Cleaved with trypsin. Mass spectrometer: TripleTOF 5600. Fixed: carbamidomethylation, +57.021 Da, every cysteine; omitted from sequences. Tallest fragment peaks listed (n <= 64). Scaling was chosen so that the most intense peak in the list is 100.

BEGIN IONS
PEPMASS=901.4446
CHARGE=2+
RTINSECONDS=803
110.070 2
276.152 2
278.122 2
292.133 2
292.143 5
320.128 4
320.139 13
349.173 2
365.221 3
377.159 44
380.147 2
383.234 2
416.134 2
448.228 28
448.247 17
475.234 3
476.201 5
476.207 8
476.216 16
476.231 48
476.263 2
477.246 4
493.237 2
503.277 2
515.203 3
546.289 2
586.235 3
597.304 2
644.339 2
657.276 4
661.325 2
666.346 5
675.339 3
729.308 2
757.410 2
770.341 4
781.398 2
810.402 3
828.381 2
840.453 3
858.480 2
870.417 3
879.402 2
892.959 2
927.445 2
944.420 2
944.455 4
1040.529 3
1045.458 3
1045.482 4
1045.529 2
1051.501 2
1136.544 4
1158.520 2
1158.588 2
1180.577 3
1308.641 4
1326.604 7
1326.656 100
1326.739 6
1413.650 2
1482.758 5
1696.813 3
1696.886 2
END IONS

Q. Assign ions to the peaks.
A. 276.15 (y2 +EK) | 503.28 (y4 +NL) | 666.35 (y5 +Y) | 944.42 (y7 +YD) | 1045.48 (y8 +T) | 1158.59 (y9 +L) | 1326.66 (y11 +PA) | 1482.76 (y13 +GV) | 810.40 (y14(2+) +H) | 320.14 (b3 +[-17.0265]-QAH) | 377.16 (b4 +G) | 476.23 (b5 +V) | 757.41 (b8 +PAL) | 1136.54 (b11 +TYD) | 1413.65 (b13 +YN) | 828.38 (b15(2+) +LE) | 1308.64 (y11-H2O) | 840.45 (b9-H2O) | 292.14 (a3) | 448.23 (a5) | 380.15 (int. TYD) | 661.33 (int. PALTYD) | 110.07 (imm(H))

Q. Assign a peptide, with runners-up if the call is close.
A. {"[-17.0265]-QAHGVPALTYDYNLEK": "very high, 99%"}